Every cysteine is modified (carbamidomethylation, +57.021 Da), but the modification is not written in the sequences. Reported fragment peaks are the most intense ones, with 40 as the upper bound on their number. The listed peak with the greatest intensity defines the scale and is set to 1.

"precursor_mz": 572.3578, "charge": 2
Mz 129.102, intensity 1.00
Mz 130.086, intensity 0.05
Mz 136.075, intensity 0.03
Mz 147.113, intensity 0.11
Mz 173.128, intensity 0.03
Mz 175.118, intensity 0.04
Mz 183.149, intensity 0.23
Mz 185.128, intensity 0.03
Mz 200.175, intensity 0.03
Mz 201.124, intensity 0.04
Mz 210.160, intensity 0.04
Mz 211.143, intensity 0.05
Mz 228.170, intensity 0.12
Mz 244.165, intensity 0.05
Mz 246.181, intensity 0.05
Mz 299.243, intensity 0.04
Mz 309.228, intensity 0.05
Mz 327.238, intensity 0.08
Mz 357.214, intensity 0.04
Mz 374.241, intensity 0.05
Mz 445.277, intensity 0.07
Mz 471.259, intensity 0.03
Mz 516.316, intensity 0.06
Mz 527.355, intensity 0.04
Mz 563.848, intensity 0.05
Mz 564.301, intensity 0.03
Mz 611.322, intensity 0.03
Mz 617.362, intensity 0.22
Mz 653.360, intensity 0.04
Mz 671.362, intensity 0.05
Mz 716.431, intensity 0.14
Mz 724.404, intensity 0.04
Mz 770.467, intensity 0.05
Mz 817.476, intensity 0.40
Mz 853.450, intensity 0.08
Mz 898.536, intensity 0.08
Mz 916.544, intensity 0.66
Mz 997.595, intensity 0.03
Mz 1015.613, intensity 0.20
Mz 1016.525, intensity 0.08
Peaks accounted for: 147.113 = y1 +K, 246.181 = y2 +V, 374.241 = y3 +Q, 445.277 = y4 +A, 516.316 = y5 +A, 617.362 = y6 +T, 716.431 = y7 +V, 817.476 = y8 +T, 916.544 = y9 +V, 1015.613 = y10 +V, 228.170 = b2 +KV, 327.238 = b3 +V, 527.355 = b5 +TV, 898.536 = b9, 997.595 = b10 +V, 129.102 = y1-H2O, 130.086 = y1-NH3, 357.214 = y3-NH3, 210.160 = b2-H2O, 211.143 = b2-NH3, 309.228 = b3-H2O, 200.175 = a2, 299.243 = a3, 563.848 = parent-NH3(2+), 173.128 = internal-VT-CO, 201.124 = internal-VT
Top candidate: KVVTVTAAQVK
Match confidence: 99%
Modifications: none; Molecular formula: C51H94N14O15; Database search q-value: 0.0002; Residues the ladder does not order: none

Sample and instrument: The proteins were cleaved with trypsin. Acquired with HCD fragmentation.